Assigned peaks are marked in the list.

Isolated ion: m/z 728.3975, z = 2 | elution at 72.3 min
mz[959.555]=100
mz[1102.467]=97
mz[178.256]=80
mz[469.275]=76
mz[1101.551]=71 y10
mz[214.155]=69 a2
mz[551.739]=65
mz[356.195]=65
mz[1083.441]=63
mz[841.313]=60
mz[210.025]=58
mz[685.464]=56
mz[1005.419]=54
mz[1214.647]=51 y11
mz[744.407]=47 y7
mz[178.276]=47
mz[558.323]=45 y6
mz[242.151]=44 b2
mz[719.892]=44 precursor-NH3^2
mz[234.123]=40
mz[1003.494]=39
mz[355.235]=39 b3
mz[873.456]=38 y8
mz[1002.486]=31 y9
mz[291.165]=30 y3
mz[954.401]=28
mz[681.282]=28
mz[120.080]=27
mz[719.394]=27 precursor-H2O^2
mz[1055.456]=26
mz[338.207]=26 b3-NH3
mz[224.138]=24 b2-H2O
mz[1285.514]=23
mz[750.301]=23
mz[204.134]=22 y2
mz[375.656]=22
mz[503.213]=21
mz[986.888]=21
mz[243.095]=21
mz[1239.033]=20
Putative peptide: QLLVEEWGPLSGK
Certainty: 0.99
Formula: C67H106N16O20; Calculated mass: 1454.7769 Da; Bond coverage: 8 of 12; Protein: F-box only protein 50 (Nccrp1, G3X9C2); Position in protein: 62-74; Order not fixed by the main ion series: Q1-L2, G8-L10, G12-K13

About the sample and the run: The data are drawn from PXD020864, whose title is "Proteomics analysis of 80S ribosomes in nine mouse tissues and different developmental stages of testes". Sample organism: Mus musculus. Sample details: material: kidney; time: adult; extract: 80S ribosome (monosome) proteins. Proteins were cut into peptides with trypsin. Fragmentation was carried out by HCD, with Orbitrap Fusion Lumos as the instrument.